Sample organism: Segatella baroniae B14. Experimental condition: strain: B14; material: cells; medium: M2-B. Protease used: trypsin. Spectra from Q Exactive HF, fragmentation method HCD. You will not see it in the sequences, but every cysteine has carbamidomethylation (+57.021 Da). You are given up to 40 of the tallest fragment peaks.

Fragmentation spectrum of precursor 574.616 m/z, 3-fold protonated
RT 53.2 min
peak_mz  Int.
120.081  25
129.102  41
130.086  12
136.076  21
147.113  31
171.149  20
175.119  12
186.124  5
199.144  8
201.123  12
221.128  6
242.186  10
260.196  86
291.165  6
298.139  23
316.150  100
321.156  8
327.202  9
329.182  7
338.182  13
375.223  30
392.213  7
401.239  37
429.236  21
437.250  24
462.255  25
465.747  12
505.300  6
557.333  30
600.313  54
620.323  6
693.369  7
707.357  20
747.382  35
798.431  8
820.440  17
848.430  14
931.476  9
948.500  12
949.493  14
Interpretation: IKDEEASTTFYVYR
Estimated probability: 99%
Other contenders: none
PTMs: none
Molecular formula: C78H116N18O26
Share of listed intensity explained: 26%
Protein: Putative lipoprotein (PBR_1847, D8DUU4)
Residues: 95-108
Specificity: one end was not made by the enzyme
Order taken from the database: I1-K2, D3-T8
Annotation: 175.119 = y1+, 338.182 = y2+, 437.250 = y3+, 600.313 = y4+, 747.382 = y5+, 848.430 = y6+, 242.186 = b2+, 321.156 = y2-NH3+, 120.081 = imm. F, 136.076 = imm. Y